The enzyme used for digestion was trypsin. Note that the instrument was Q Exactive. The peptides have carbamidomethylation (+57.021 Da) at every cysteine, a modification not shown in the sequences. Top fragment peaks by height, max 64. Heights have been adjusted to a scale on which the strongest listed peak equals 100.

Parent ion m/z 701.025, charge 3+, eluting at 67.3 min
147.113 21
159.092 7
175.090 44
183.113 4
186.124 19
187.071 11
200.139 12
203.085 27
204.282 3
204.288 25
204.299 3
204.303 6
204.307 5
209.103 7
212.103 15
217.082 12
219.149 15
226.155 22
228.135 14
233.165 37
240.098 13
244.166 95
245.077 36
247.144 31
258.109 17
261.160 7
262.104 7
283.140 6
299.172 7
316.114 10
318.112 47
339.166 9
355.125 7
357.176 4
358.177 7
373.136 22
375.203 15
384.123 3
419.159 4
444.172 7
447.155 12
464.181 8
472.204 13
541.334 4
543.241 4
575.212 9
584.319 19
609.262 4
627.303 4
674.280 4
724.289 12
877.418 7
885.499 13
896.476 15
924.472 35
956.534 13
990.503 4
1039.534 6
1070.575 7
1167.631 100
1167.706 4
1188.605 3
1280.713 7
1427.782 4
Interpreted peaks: y1+ +K at 147.113; y2+ +P at 244.166; y5+ +PTV at 541.334; y8+ +GMR at 885.499; y9+ +A at 956.534; y10+ +N at 1070.575; y11+ +P at 1167.631; y11++ at 584.319; y12+ +I at 1280.713; y13+ +F at 1427.782; b2+ +MA at 203.085; b3+ +D at 318.112; b4+ +E at 447.155; b5+ +Q at 575.212; b6+ +V at 674.280; y2-H2O+ at 226.155; a2+ at 175.090; a4+ at 419.159; AD internal at 187.071; QV-CO internal at 200.139; PN internal at 212.103; DE-CO internal at 217.082; VF-CO internal at 219.149; QV internal at 228.135; FI-CO internal at 233.165; EQ-H2O internal at 240.098; DE internal at 245.077; VF internal at 247.144; EQ internal at 258.109; FI internal at 261.160; PNA internal at 283.140; ADE internal at 316.114; EQV-H2O internal at 339.166; DEQ-H2O internal at 355.125; EQV internal at 357.176; DEQ internal at 373.136; QVF internal at 375.203; ADEQ internal at 444.172; DEQV internal at 472.204; PNAGMR internal at 627.303
Ranking:
- MADEQVFIPNAGMRPTVPK: 99%
Mods: none; Molecular formula: C92H149N25O27S2; Calculated monoisotopic mass: 2100.0496 Da; Backbone bonds with an ion: 13 of 18; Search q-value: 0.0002; Precursor neutral mass: 2100.053 Da; Stretches of unproven order: M1-A2, G12-R14, P15-V17